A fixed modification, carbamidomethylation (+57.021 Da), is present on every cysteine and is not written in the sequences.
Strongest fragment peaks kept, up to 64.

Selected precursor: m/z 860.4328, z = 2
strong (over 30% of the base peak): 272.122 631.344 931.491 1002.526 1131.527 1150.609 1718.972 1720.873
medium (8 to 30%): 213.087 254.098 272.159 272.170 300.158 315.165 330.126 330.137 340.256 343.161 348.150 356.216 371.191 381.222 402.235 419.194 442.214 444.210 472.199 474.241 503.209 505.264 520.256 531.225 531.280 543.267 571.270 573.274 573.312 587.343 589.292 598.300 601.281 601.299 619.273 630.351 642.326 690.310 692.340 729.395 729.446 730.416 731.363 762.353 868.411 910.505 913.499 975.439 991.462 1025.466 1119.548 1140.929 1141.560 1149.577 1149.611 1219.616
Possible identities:
  VAAEAEFAAMVVETGPK - confident
Mods: none | Chemical formula: C76H122N18O25S | Calculated mass: 1718.8549 Da | Mass error: -2.3 ppm | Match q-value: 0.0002 | Species: Caulobacter vibrioides
Fragment assignments: 272.122 internal AAE; 343.161 internal AAEA; 371.191 b4; 402.235 y4; 419.194 internal AEFA; 531.280 y5; 571.270 b6; 630.351 y6; 731.363 y14-NH3²⁺; 913.499 y9-H2O; 931.491 y9; 991.462 b10; 1002.526 y10; 1149.611 y11

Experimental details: This one is from Caulobacter vibrioides NA1000. Enzyme: trypsin. Acquired on timsTOF Pro.